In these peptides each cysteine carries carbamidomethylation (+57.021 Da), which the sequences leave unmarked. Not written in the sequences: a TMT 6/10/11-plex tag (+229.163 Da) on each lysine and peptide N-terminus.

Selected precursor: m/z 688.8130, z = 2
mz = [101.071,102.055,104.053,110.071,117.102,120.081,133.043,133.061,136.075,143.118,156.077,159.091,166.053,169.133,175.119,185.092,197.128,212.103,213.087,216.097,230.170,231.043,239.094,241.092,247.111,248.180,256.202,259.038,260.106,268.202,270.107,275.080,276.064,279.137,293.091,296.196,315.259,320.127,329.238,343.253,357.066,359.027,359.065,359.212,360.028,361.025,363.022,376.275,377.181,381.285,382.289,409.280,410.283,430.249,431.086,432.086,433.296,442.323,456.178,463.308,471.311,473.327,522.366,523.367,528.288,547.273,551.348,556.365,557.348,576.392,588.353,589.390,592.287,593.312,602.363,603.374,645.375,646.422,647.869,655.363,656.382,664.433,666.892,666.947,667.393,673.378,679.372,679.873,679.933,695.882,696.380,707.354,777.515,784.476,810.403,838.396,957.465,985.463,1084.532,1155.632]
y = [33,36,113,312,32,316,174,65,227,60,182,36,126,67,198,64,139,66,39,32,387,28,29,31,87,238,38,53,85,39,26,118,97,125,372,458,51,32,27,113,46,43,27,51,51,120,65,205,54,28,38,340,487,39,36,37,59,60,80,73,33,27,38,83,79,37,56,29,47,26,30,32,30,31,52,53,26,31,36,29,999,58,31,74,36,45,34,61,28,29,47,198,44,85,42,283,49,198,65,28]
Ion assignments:
102.055,imm. E
104.053,imm. M
120.081,imm. F
133.043,imm. C(cam)
133.061,y1
136.075,imm. Y
230.170,cleaved tag
275.080,y2-H2O
276.064,y2-NH3
293.091,y2
359.212,b1
430.249,b2
593.312,b3
707.354,b4
810.403,a5
838.396,b5
957.465,a6
985.463,b6
1084.532,b7
Candidate peptides:
1) EAYNMFVCN (prob. 0.99)
Theoretical neutral mass: 1375.6103 Da; Precursor mass error: +0.8 ppm; Cleavages seen: 8 of 8; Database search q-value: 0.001; Source protein: GDP-mannose 4,6-dehydratase (gmd, A0A6P1ZKI0); Protein's organism: Oceanidesulfovibrio marinus; Residues whose order the peaks leave open: none

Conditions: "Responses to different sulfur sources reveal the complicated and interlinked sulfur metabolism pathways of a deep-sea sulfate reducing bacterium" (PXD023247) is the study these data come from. In terms of species, the sample is from Oceanidesulfovibrio marinus. Sample conditions: run type: fraction series; strain: CS1; material: cells. The proteins had been digested by trypsin. The measurements used Q Exactive Plus as the mass spectrometer and HCD for fragmentation.